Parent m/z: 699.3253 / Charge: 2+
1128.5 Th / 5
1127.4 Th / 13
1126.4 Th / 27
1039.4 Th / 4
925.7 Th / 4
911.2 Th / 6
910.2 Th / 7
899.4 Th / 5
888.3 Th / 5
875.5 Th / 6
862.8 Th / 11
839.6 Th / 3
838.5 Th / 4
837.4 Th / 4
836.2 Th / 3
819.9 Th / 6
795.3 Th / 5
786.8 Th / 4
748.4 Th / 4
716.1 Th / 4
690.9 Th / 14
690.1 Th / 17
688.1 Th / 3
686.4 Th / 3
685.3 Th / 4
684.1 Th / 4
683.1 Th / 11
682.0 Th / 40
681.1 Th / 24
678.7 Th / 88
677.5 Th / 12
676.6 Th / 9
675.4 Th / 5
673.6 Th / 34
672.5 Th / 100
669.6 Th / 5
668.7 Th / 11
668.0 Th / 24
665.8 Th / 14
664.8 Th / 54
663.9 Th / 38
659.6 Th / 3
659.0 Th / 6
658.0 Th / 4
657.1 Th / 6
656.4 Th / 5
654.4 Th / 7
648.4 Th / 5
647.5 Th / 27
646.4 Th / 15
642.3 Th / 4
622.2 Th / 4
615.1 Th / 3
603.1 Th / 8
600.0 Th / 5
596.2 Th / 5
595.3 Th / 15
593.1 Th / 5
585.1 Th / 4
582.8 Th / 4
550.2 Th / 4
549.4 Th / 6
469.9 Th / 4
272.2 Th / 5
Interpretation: (cam)-LTSEDLSDDAFK - more likely than not, 70%
Neutral mass: 1396.636 Da
Fragment annotation:
b5-H2O 585.1
y5 595.3
y5 iso1 596.2
b5 603.1
y6 682.0
y6 iso1 683.1
prec-H2O++ 690.1
b6 716.1
y7 795.3
y8 910.2
y9 1039.4
y10 1126.4
y10 iso1 1127.4

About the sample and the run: Sample conditions: material: liver. Cleaved with trypsin. The experiment used CID for fragmentation. Expect fragment mass errors of up to 0.5 m/z.